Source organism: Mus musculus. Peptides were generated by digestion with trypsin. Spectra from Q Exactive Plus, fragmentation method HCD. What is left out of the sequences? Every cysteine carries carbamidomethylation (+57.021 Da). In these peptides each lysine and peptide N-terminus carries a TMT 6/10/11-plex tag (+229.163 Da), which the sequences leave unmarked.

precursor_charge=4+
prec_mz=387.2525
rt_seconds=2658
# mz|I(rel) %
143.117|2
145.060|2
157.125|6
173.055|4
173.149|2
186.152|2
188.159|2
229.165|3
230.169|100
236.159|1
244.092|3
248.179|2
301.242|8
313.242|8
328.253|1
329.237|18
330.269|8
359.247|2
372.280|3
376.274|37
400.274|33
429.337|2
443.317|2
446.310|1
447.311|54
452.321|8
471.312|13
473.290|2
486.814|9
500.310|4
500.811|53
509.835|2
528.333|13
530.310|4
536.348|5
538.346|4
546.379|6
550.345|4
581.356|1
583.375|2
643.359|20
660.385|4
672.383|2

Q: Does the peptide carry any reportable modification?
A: None.

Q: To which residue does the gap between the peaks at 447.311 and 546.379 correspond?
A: The distance between the peaks is 99.068, which fits the residue mass of valine (V), 99.068.

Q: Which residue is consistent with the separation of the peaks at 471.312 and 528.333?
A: They sit 57.021 apart, and that matches glycine (G) (residue mass 57.021).

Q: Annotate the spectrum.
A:
  376.274 y1 +K
  447.311 y2 +A
  546.379 y3 +V
  452.321 y4++ +K
  509.835 y5++ +D
  538.346 y6++ +G
  329.237 b1 +V
  400.274 b2 +A
  471.312 b3 +A
  528.333 b4 +G
  643.359 b5 +D
  500.811 b6++ +K
  550.345 b7++ +V
  359.247 y1-NH3
  301.242 a1
  372.280 a2
  443.317 a3
  145.060 internal GD-CO
  173.055 internal GD
  244.092 internal AGD
  473.290 internal DK
  530.310 internal GDK
  230.169 whole tag

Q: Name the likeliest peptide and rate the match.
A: VAAGDKVAK
Probability correct: 0.99

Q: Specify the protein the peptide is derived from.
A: Pyruvate carboxylase, mitochondrial (Pc, Q05920), residues 1125 to 1133 (shared; other genes: 1).

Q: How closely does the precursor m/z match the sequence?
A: Calculated m/z: 387.2537; error: -3.2 ppm.

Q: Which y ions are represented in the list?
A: y1, y2, y3, y4, y5 and y6.